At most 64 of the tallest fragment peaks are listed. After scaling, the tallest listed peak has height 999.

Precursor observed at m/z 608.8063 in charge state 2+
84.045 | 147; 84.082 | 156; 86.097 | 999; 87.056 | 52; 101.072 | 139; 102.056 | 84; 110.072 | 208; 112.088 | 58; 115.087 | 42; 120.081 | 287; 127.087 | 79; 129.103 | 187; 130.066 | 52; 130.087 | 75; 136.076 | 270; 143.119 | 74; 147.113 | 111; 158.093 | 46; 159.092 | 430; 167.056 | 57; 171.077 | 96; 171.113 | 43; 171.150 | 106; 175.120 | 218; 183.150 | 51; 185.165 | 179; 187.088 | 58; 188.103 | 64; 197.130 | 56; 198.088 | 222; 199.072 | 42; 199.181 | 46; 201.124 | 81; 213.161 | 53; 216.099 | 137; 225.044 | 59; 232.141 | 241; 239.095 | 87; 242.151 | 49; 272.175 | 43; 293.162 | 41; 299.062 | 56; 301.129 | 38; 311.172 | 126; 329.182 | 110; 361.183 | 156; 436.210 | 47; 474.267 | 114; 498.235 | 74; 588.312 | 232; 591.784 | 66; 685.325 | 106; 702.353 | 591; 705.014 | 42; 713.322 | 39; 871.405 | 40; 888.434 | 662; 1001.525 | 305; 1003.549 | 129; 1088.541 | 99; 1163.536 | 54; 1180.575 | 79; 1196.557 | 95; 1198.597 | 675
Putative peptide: QSLWNNIEGR (very high)
PTMs: none | Elemental formula: C52H81N17O17 | Calculated monoisotopic mass: 1215.5996 Da | Precursor error: -1.3 ppm | Backbone bonds with an ion: 9 of 9 | Source protein: Glucans biosynthesis protein D (mdoD, A0A330GHN1) | Residues: 90-99 | Observed mass: 1215.598 Da | Order not shown by the fragments: none
Fragment annotation: 86.097: imm. L/I, 888.434: y7, 702.353: y6, 159.092: imm. W, 1001.525: y8, 232.141: y2, 588.312: y5, 198.088: b2-18, 175.120: y1, 361.183: y3, 84.045: imm. E-18, 101.072: a1, 216.099: b2, 311.172: b3-18, 474.267: y4, 329.182: b3, 685.325: y6-17, 1088.541: y9, 102.056: imm. E, 201.124: SL internal, 498.235: b4-17, 188.103: a2, 112.088: imm. R-17, 87.056: imm. N, 436.210: y7-17^2, 158.093: y1-17, 199.072: b2-17, 871.405: y7-17, 301.129: WN internal

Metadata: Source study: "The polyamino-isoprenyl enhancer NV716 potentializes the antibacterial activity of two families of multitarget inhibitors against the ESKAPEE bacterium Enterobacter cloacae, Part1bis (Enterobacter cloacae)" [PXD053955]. Species sampled: Enterobacter cloacae. Recorded for this sample: strain: ATCC 23355; material: cell lysate; extract: streptavidin enrichment of click-labelled proteins. Enzymatic digestion was performed using trypsin. MS instrument: Q Exactive Plus. Processing: isotope clusters collapsed and converted to charge 1; other peaks left as measured.